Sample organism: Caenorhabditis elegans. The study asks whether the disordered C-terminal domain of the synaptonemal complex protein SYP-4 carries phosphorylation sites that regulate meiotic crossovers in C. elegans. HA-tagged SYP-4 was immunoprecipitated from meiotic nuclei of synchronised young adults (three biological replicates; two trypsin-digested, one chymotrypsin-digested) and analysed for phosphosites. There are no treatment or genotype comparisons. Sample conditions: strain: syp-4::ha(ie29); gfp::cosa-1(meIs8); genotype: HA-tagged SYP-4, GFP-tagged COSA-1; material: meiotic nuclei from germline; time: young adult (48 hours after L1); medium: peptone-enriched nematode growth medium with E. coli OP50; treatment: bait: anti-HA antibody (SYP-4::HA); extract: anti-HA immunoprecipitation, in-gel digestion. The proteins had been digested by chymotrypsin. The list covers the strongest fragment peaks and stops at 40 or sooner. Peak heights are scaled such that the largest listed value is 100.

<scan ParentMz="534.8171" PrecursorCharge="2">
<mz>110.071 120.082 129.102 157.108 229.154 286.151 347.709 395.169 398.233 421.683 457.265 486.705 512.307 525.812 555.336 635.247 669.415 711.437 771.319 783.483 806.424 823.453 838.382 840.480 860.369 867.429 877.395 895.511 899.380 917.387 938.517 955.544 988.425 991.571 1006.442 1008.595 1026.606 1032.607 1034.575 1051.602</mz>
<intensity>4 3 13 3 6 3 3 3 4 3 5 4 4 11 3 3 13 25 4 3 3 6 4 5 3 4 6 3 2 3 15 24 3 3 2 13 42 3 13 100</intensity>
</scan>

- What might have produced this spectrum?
  REIRREPL
Chance of being right: 0.98

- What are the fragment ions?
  {"y2": 229.154, "b2": 286.151, "b5-NH3(2+)": 347.709, "precursor-H2O(2+)": 525.812, "b4": 555.336, "b5": 711.437, "y6": 783.483, "b6-NH3": 823.453, "b6": 840.480}

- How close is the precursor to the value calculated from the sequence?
  The calculated m/z comes out at 534.8173, for an error of -0.3 ppm.

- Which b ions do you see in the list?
  b2, b4, b5 and b6.

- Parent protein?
  Vitellogenin-6 (vit-6, P18948), residues 1609 to 1616.